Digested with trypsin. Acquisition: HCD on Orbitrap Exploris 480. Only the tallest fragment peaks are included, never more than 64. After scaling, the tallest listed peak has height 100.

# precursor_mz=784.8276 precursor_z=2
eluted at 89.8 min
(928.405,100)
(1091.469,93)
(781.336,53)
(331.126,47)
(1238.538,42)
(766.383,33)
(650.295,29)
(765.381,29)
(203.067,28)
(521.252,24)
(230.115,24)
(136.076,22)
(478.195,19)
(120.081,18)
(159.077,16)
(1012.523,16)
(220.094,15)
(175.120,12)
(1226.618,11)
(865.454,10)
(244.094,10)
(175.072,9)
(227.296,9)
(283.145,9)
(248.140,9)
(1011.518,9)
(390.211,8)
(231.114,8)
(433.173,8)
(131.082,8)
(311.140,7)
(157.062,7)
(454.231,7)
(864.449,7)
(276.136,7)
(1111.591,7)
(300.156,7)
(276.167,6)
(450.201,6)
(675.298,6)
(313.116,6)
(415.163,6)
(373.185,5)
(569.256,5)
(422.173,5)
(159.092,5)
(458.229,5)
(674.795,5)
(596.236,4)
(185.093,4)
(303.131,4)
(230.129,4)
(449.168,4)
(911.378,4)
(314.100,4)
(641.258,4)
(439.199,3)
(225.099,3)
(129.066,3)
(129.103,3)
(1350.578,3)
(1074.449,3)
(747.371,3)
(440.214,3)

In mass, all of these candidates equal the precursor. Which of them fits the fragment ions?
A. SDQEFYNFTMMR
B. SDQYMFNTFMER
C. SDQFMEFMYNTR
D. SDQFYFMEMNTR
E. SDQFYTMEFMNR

SDQFYFMEMNTR, option D.

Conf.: secure
Labelled peaks: y7 928.405, y8 1091.469, y6 781.336, b3 331.126, y9 1238.538, y5 650.295, b2 203.067, y4 521.252, imm Y 136.076, b4 478.195, imm F 120.081, y1 175.120, int. DQ 244.094, a2 175.072, int. FY-CO 283.145, int. QF-CO 248.140, y3 390.211, int. FY 311.140, int. QF 276.136, y2 276.167, a4 450.201, y10-H2O++ M+1 675.298, b3-H2O 313.116, y3-NH3 373.185, y10-H2O++ 674.795, a3 303.131, y7-NH3 911.378, b3-NH3 314.100, b5 641.258, int. QFY 439.199, y8-NH3 1074.449